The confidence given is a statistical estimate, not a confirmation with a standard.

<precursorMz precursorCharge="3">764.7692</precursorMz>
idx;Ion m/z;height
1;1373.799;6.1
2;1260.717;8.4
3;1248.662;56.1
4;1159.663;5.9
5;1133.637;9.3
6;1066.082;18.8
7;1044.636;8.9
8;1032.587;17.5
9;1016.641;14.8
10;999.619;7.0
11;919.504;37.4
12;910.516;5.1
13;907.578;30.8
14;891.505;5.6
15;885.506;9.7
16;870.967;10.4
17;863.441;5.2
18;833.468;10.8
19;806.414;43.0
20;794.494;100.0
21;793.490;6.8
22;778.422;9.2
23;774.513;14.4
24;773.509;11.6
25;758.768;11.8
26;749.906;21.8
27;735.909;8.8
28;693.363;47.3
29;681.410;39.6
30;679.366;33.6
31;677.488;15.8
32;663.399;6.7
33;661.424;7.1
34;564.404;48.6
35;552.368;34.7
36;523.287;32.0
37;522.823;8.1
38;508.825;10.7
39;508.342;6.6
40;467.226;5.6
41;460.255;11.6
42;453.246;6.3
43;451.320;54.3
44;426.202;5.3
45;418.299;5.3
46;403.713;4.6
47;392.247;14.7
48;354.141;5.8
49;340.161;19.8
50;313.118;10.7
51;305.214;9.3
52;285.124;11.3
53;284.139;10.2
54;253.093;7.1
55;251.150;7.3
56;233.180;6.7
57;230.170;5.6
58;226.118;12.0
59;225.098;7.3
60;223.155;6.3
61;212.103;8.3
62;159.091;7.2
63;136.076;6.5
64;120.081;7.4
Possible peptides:
1) (+304.21)-SMPWILTDHILETK(+304.21), 0.99
Formula: C93[13C]14H172N20[15N]4O28S; Error: +0.6 ppm; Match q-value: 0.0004; Observed mass: 2291.286 Da; Residues whose order the peaks leave open: P3-W4
Explained peaks: 159.091 -> immonium W, 223.155 -> int(HI-28), 225.098 -> int(DH-28), 251.150 -> int(HI), 253.093 -> int(DH), 284.139 -> int(PW), 305.214 -> intact tag, 354.141 -> int(TDH), 392.247 -> b1, 451.320 -> y1, 467.226 -> int(LTDH), 522.823 -> y6^2+, 523.287 -> b2, 552.368 -> y2, 663.399 -> y3-18, 681.410 -> y3, 693.363 -> b9^2+, 749.906 -> b10^2+, 758.768 -> precursor-18^3+, 778.422 -> a4, 794.494 -> y4, 806.414 -> b4, 870.967 -> b12^2+, 885.506 -> y12^2+, 891.505 -> a5, 907.578 -> y5, 919.504 -> b5, 1032.587 -> b6, 1044.636 -> y6, 1133.637 -> b7, 1159.663 -> y7, 1248.662 -> b8, 1260.717 -> y8, 1373.799 -> y9

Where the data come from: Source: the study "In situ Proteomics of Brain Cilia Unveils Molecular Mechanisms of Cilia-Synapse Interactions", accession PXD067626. Sample from Mus musculus. Enzyme used for proteolysis: trypsin. Spectra were acquired by HCD fragmentation.